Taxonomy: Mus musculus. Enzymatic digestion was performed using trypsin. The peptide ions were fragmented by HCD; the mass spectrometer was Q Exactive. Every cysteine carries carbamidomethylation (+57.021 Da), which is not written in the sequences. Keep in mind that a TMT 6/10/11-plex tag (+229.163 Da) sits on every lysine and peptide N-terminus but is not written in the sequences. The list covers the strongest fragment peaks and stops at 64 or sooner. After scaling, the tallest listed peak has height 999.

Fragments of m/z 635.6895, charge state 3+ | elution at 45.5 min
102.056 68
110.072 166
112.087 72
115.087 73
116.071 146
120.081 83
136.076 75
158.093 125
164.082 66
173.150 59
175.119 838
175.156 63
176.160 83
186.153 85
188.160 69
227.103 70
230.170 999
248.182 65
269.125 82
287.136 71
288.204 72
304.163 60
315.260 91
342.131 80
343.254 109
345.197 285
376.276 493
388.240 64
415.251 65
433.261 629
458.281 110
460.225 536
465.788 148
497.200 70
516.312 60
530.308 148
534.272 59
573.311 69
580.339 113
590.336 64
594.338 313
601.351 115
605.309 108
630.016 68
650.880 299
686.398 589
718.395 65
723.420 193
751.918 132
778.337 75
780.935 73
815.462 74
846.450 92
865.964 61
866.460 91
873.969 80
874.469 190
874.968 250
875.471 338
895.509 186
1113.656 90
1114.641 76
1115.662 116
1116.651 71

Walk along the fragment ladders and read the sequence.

Precursor m/z 635.6895, charge 3+, neutral mass 1904.047 Da.

The y ions, taken from the C-terminus, build up from water plus a proton (19.018):
y1 175.119: +156.101 = R
y2 304.163: +129.044 = E
y4 534.272: +230.109 = perhaps E + T, or M + V (order unknown)
y5 605.309: +71.037 = A
y6 718.395: +113.086 = L/I
y7 846.450: +128.055 = Q
Final y -> MH+: 1058.60 = an unread stretch

Take a proton (1.007) as the start and read the b series from the N-terminus:
b1 345.197: +344.190 = D with the terminal +229.16
b2 460.225: +115.028 = D
b3 573.311: +113.086 = L/I

Across the two ladders, b 573.311 to the complement of y 846.450: 486.30 = perhaps E + K(+229.16) (order unknown)

The steps fix DDL[486.30 Da]QLA[230.109 Da]ER, where a mass stands for residues that they leave open. Any L could be I.

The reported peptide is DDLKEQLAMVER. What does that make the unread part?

The gap of 486.30 is K[TMT6plex]E, calculated 486.300.
The gap of 230.109 is MV, calculated 230.109.
Its calculated mass is 1904.044 Da, and the precursor gives 1904.047.

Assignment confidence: 99%
Fragment matches: 102.06 = imm. E; 112.09 = imm. R-NH3; 158.09 = y1-NH3; 175.12 = y1; 230.17 = intact tag; 287.14 = y2-NH3; 304.16 = y2; 345.20 = b1; 460.23 = b2; 465.79 = b4++; 530.31 = b5++; 534.27 = y4; 573.31 = b3; 594.34 = b6++; 605.31 = y5; 630.02 = precursor-NH3+++; 650.88 = b7++; 686.40 = b8++; 718.40 = y6; 723.42 = y10++; 751.92 = b9++; 780.94 = y11++; 846.45 = y7